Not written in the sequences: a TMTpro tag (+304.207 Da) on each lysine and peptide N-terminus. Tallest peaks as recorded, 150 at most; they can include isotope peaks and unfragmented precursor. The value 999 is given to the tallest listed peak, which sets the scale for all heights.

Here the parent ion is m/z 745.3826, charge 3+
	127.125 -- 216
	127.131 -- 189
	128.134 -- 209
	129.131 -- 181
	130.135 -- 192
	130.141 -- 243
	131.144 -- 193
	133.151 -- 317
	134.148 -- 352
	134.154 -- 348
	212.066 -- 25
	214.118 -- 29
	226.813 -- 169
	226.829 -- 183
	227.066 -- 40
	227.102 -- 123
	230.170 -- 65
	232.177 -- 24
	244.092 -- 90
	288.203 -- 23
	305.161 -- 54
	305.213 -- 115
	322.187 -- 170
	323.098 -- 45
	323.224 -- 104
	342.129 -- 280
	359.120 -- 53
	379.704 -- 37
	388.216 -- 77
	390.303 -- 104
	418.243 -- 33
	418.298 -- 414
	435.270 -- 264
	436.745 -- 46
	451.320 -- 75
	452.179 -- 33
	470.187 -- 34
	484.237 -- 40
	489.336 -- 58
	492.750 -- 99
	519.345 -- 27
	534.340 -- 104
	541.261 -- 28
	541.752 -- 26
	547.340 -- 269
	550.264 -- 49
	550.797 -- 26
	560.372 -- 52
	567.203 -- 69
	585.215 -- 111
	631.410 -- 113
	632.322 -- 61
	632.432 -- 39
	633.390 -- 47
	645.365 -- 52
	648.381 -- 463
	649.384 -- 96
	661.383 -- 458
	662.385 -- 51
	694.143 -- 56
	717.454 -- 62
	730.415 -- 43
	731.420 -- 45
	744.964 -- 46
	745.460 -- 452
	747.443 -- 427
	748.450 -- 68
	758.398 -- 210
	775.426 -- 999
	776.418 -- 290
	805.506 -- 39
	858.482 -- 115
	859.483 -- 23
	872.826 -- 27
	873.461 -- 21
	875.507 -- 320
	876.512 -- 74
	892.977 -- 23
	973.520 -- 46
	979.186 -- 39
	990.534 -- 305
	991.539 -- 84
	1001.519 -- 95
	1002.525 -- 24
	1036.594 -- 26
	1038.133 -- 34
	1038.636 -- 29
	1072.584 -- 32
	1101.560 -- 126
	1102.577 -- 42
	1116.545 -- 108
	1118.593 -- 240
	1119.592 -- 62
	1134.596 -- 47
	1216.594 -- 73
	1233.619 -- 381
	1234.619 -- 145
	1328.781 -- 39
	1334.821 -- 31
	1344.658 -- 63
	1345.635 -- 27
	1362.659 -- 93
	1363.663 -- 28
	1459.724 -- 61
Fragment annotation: 322.19 y2 +FR, 435.27 y3 +L, 534.34 y4 +V, 648.38 y5 +N, 747.44 y6 +V, 875.51 y7 +Q, 990.53 y8 +D, 1118.59 y9 +Q, 1233.62 y10 +D, 1362.66 y11 +E, 1459.72 y12 +P, 418.30 b1 +L, 547.34 b2 +E, 661.38 b3 +N, 775.43 b4 +N, 1001.52 b6 +PE, 1116.55 b7 +D, 305.16 y2-NH3, 418.24 y3-NH3, 858.48 y7-NH3, 1101.56 y9-NH3, 550.80 y9-H2O²⁺, 1216.59 y10-NH3, 1344.66 y11-H2O, 1345.64 y11-NH3, 758.40 b4-NH3, 390.30 a1, 519.35 a2, 633.39 a3, 973.52 a6, 214.12 internal-VN, 227.10 internal-PE, 244.09 internal-EN, 342.13 internal-PED, 359.12 internal-DQD, 470.19 internal-PEDQ, 585.22 internal-PEDQD, 305.21 intact tag, 127.13 reporter ion, 127.13 reporter ion, 128.13 reporter ion, 129.13 reporter ion, 130.14 reporter ion, 130.14 reporter ion, 131.14 reporter ion, 133.15 reporter ion, 134.15 reporter ion, 134.15 reporter ion, 649.38 y5 iso1, 662.39 b3 iso1, 748.45 y6 iso1, 859.48 y7-NH3 iso1, 876.51 y7 iso1, 991.54 y8 iso1, 1002.53 b6 iso1, 1119.59 y9 iso1, 1234.62 y10 iso1, 1363.66 y11 iso1
Candidates:
1) LENNPEDQDQVNVLFR	0.99
Elemental formula: C90[13C]7H153N25[15N]2O33
Precursor error: -1.8 ppm
Share of listed intensity explained: 77%
Backbone bonds with an ion: 14 of 15
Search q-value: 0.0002
Organism: Bdellovibrio bacteriovorus
Measured neutral mass: 2233.126 Da
Order not shown by the fragments: F15-R16

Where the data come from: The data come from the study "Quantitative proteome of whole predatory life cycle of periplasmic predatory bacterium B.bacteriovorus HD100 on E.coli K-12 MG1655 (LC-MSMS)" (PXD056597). The origin of the sample is Bdellovibrio bacteriovorus HD100. Recorded for this sample: strain: HD100 and K-12 MG1655; material: cell pellet; genotype: wild type; medium: Ca/HEPES buffer. Digestion enzyme: trypsin. Instrument = Orbitrap Fusion Lumos.